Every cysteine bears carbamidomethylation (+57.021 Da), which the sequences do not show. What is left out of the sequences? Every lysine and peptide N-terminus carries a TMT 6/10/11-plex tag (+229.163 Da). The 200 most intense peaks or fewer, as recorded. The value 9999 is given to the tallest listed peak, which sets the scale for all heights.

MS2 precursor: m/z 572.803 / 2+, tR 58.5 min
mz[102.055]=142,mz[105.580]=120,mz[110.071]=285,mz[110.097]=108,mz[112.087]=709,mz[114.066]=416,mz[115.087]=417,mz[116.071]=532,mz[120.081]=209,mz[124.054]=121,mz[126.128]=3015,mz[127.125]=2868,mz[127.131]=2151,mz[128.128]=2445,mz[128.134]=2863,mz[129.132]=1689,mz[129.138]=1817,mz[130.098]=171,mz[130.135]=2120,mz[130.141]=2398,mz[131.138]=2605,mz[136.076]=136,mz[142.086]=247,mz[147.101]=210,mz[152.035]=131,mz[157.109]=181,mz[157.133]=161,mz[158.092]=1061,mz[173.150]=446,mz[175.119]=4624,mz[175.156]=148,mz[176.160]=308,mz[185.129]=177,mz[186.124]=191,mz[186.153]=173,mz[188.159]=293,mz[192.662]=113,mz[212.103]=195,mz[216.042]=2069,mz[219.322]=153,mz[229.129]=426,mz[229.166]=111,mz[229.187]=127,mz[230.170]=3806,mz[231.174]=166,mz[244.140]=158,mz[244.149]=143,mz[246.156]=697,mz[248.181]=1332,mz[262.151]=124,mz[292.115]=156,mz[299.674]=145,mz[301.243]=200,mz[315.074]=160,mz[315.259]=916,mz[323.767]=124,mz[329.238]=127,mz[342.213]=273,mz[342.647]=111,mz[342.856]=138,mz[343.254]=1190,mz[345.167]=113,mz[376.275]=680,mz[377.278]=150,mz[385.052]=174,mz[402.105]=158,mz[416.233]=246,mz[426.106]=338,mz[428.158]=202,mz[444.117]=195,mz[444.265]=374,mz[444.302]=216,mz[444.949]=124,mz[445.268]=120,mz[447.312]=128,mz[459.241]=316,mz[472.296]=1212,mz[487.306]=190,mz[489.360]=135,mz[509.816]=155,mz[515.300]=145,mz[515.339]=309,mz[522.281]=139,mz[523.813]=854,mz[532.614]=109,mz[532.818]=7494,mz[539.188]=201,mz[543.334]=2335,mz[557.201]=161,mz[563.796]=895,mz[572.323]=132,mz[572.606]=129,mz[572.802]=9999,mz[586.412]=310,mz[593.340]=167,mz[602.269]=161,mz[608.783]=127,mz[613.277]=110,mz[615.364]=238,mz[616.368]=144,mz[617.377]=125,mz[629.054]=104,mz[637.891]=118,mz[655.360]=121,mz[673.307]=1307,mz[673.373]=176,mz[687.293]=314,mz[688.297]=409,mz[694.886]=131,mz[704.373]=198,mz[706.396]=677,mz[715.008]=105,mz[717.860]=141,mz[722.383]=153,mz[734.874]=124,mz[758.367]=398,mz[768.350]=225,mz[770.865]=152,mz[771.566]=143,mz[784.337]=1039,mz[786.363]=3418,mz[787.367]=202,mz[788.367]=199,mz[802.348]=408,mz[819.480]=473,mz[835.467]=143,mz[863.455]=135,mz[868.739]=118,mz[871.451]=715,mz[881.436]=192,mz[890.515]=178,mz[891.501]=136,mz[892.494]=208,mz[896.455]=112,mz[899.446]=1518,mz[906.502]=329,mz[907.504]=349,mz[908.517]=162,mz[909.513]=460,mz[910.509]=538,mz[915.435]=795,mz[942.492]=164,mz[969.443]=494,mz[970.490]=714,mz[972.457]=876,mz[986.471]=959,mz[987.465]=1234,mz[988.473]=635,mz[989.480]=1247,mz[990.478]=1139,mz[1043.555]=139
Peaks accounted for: y1 (175.119), y2 (246.156), y4 (602.269), y5 (673.307), y6 (802.348), b1 (343.254), b2 (472.296), b3 (543.334), b4 (786.363), b5 (899.446), b6 (970.490), y1-H2O (157.109), y1-NH3 (158.092), y2-NH3 (229.129), y3-NH3 (342.213), y6-H2O (784.337), b4-H2O (768.350), b5-H2O (881.436), a1 (315.259), a2 (444.302), a3 (515.339), a4 (758.367), a5 (871.451), a6 (942.492), p-H3PO4++ (523.813), p-H2O++ (563.796), p++ (572.802), int EAY(+79.97)-H2O (426.106), int AY(+79.97)L (428.158), int EAY(+79.97) (444.117), int EAY(+79.97)L (557.201), immonium E (102.055), immonium R-NH3 (112.087), immonium Y (136.076), immonium Y(ph) (216.042), intact tag (230.170), reporter ion (126.128), reporter ion (127.125), reporter ion (127.131), reporter ion (128.128), reporter ion (128.134), reporter ion (129.132), reporter ion (129.138), reporter ion (130.135), reporter ion (130.141), reporter ion (131.138), intact tag M+1 (231.174), b4 M+1 (787.367), b4 M+2 (788.367)
Assignment: LEAY(+79.97)LAR
Estimated confidence: 0.99
Formula: C46[13C]4H83N11[15N]O16P; Share of listed intensity explained: 66%; Cleavages seen: 6 of 6; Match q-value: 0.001; Protein: Nestin (NES, P48681); Taxon: Homo sapiens; Observed mass: 1143.591 Da

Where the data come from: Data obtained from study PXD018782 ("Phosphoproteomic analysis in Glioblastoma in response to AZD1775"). Sample origin: Homo sapiens. The sample: strain: patient-derived xenograft line GBM84; material: glioblastoma xenograft tumour tissue; health: glioblastoma; method: TMT10plex labelling. Protein digestion was performed with trypsin. Fragmentation: HCD.